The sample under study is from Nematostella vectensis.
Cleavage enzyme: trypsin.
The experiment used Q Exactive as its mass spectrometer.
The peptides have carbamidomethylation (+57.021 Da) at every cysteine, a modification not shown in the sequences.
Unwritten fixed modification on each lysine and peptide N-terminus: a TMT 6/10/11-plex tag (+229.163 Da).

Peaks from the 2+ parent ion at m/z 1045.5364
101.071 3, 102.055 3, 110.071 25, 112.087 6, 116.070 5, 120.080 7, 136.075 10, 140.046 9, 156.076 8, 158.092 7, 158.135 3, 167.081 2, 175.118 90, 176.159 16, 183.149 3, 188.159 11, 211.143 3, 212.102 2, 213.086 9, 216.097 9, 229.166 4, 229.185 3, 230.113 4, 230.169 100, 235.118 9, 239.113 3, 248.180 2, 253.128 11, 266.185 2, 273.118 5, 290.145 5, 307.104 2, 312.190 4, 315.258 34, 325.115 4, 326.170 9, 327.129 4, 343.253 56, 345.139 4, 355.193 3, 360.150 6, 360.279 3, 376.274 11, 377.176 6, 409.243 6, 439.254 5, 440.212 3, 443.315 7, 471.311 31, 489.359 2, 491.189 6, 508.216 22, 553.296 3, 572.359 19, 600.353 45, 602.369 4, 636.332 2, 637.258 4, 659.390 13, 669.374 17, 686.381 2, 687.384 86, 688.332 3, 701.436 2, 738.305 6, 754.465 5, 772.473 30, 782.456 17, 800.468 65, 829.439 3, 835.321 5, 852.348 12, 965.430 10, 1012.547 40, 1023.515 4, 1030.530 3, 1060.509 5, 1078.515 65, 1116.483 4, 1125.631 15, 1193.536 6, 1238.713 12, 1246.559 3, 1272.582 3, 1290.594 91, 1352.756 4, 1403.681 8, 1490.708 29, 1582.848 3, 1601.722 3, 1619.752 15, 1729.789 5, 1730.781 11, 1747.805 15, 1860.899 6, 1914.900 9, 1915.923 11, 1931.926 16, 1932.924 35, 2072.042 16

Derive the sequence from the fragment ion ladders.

The precursor at m/z 1045.5364 with charge 2+ has a neutral mass of 2089.058 Da.

The y ladder begins at 19.018 (water plus a proton) and is read from the C-terminus:
y1 175.118: +156.100 = R
y2 290.145: +115.027 = D
y3 377.176: +87.031 = S
y4 508.216: +131.040 = M
y5 637.258: +129.042 = E
y6 738.305: +101.047 = T
y7 852.348: +114.043 = N
y8 965.430: +113.082 = L/I
y9 1078.515: +113.085 = L/I
y10 1193.536: +115.021 = D
y11 1290.594: +97.058 = P
y12 1403.681: +113.087 = L/I
y13 1490.708: +87.027 = S
y14 1619.752: +129.044 = E
y15 1747.805: +128.053 = Q
From the final y ion to the full peptide (MH+): 342.26 = L/I with the terminal +229.16

b-ion series, N-terminus onward, starting at 1.007 (a proton):
b1 343.253: +342.246 = L/I with the terminal +229.16
b2 471.311: +128.058 = Q
b3 600.353: +129.042 = E
b4 687.384: +87.031 = S
b5 800.468: +113.084 = L/I
b7 1012.547: +212.079 = maybe D + P; order not shown
b8 1125.631: +113.084 = L/I
b9 1238.713: +113.082 = L/I
b10 1352.756: +114.043 = N
b12 1582.848: +230.092 = maybe E + T, or M + V; order not shown

For the matched peptide, LQESIPDLINTEMSDR, the calculated mass is 2089.056 Da. The ladders do not distinguish L from I.

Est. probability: 0.99
Fragment matches:
175.118  y1
290.145  y2
377.176  y3
508.216  y4
637.258  y5
738.305  y6
852.348  y7
965.430  y8
1078.515  y9
1193.536  y10
1290.594  y11
1403.681  y12
1490.708  y13
1619.752  y14
1747.805  y15
343.253  b1
471.311  b2
600.353  b3
687.384  b4
800.468  b5
1012.547  b7
1125.631  b8
1238.713  b9
1352.756  b10
1582.848  b12
158.092  y1-17
273.118  y2-17
360.150  y3-17
491.189  y4-17
835.321  y7-17
1060.509  y9-18
1272.582  y11-18
1729.789  y15-18
1730.781  y15-17
669.374  b4-18
782.456  b5-18
315.258  a1
443.315  a2
572.359  a3
659.390  a4
772.473  a5
183.149  int. IP-28
211.143  int. IP
213.086  int. PD
216.097  int. NT
326.170  int. IPD
327.129  int. QES-18
345.139  int. QES
439.254  int. IPDL
553.296  int. PDLIN
101.071  imm(Q)
102.055  imm(E)
112.087  imm(R-17)
230.169  whole tag